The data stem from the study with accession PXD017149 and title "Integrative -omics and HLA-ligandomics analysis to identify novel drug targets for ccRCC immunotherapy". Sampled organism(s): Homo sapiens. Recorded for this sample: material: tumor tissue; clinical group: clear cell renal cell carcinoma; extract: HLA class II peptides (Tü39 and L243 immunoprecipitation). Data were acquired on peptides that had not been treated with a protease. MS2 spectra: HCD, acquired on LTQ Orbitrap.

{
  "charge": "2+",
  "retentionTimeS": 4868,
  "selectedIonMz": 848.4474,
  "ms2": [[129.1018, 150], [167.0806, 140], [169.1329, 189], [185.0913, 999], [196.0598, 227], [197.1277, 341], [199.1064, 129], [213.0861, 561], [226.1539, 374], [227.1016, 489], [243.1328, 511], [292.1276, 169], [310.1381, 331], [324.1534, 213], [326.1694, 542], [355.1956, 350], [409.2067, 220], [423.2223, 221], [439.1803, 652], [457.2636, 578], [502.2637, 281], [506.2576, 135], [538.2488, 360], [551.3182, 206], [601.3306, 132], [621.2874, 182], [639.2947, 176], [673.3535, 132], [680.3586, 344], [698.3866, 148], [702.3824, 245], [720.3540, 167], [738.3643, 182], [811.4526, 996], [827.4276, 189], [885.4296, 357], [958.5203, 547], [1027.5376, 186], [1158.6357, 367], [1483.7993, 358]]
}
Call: DPPEVTVFPKEPVEL, probability 0.99
Elemental formula: C79H122N16O25
Mass error: +2.1 ppm
Share of listed intensity explained: 86%
Source protein: HLA class II histocompatibility antigen, DP alpha 1 chain (HLA-DPA1, P20036)
Species: Homo sapiens
Observed mass: 1694.880 Da
Order not shown by the fragments: D1-P2, P9-E11, P12-L15
Peak identities: 457.2636: y4, 811.4526: y7, 958.5203: y8, 1158.6357: y10, 1483.7993: y13, 213.0861: b2, 310.1381: b3, 439.1803: b4, 538.2488: b5, 639.2947: b6, 738.3643: b7, 885.4296: b8, 243.1328: y2-18, 292.1276: b3-18, 621.2874: b6-18, 720.3540: b7-18, 185.0913: a2, 169.1329: int PV-28, 197.1277: int PV, 199.1064: int PE-28, 226.1539: int PK, 227.1016: int PE, 324.1534: int PPE, 326.1694: int PEV, 355.1956: int PKE, 423.2223: int PPEV, 502.2637: int FPKE, 551.3182: int PKEPV, 673.3535: int PEVTVF, 680.3586: int PKEPVE